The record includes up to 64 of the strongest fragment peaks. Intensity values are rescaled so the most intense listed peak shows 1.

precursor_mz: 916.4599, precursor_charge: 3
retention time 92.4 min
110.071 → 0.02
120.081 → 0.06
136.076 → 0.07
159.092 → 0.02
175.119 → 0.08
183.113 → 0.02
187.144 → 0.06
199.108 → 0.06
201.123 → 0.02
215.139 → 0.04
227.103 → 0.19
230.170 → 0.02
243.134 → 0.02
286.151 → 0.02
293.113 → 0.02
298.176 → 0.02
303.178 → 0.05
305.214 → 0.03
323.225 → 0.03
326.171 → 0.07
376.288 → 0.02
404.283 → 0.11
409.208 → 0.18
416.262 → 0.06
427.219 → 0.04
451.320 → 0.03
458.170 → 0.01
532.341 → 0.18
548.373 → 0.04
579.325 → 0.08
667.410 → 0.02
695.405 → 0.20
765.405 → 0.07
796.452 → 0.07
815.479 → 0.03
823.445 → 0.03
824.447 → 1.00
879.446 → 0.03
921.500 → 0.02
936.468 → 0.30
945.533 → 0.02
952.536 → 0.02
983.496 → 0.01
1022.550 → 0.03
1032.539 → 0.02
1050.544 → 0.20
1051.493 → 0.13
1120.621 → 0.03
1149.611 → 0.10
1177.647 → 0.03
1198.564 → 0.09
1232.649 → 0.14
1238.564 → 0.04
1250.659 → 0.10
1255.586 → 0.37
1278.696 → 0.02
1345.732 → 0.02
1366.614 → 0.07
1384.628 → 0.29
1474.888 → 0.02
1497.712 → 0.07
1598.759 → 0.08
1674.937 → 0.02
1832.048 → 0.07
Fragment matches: [(120.081, "Imm-F"), (136.076, "Imm-Y"), (159.092, "Imm-W"), (175.119, "y1"), (183.113, "int(VT-H2O)"), (187.144, "int(TI-CO)"), (199.108, "int(EP-CO)"), (201.123, "int(VT)"), (215.139, "int(TI)"), (227.103, "int(EP)"), (243.134, "int(IE)"), (286.151, "y2-NH3"), (293.113, "int(YE)"), (303.178, "y2"), (305.214, "cleaved tag"), (326.171, "int(PEV)"), (376.288, "a1"), (404.283, "b1"), (416.262, "y3"), (427.219, "int(PEVT)"), (532.341, "b2"), (579.325, "y4"), (667.410, "a3"), (695.405, "b3"), (765.405, "y5"), (796.452, "a4"), (824.447, "b4"), (879.446, "y6"), (921.500, "b5"), (936.468, "y7"), (1022.550, "a6"), (1032.539, "b6-H2O"), (1050.544, "b6"), (1051.493, "y8"), (1149.611, "b7"), (1198.564, "y9"), (1232.649, "b8-H2O"), (1238.564, "y10-NH3"), (1250.659, "b8"), (1255.586, "y10"), (1345.732, "b9-H2O"), (1366.614, "y11-H2O"), (1384.628, "y11"), (1497.712, "y12"), (1598.759, "y13")]
Shortlist:
1. (+304.21)-VQYEPEVTIEGFDGNWYLQR 99%
Molecular formula: C120[13C]7H184N28[15N]2O38; Mass error: +0.6 ppm; Bonds covered: 19 of 19; Termini: one end was not made by the enzyme; Order taken from the database: none

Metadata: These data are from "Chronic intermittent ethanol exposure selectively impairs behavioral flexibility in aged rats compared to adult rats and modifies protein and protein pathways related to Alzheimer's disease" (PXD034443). The origin of the sample is Rattus norvegicus. Sample details: material: hippocampus; time: young adult (8 weeks old at start); tmt mix: ethanol gavage and water gavage rats; fraction: 20. The peptides come from proteins digested with trypsin. The mass spectrometer was Q Exactive HF.